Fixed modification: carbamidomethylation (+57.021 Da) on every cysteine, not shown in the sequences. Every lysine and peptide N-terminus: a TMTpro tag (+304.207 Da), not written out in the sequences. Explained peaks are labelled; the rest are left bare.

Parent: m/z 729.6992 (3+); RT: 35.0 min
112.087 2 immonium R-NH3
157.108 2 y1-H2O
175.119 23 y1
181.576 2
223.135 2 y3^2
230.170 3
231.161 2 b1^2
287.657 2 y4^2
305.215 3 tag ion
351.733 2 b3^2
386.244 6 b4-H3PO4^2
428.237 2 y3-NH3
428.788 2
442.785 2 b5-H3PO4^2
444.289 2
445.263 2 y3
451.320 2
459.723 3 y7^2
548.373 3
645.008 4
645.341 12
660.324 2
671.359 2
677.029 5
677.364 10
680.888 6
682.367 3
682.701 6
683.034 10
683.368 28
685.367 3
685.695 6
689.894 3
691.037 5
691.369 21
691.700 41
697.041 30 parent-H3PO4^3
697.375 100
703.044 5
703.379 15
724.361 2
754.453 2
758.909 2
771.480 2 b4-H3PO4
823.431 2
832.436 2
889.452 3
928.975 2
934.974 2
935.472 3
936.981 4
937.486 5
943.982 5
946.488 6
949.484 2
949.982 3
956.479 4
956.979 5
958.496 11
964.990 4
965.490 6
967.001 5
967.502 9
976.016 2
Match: RLQS[Phospho]IGTENTEENRR 0.98
Modifications: phosphorylation on S4; Monoisotopic mass: 2186.0766 Da; Intensity explained: 18%; Cleavages seen: 6 of 14; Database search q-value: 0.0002

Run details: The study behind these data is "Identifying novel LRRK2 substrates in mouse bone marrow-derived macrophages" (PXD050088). The sample was obtained from Mus musculus. Cells lysed in urea buffer, reduced, alkylated, digested with LysC and trypsin, TMTpro 16-plex labelled and pooled. Phosphopeptides enriched by sequential metal oxide affinity chromatography (SMOAC), basic reversed-phase fractionated, analysed on an Orbitrap Eclipse with HCD MS2 or SPS MS3. Sample details: material: bone marrow-derived macrophages. The protein sample was treated with trypsin for digestion. For these measurements the instrument was Orbitrap Eclipse and fragmentation was done by HCD.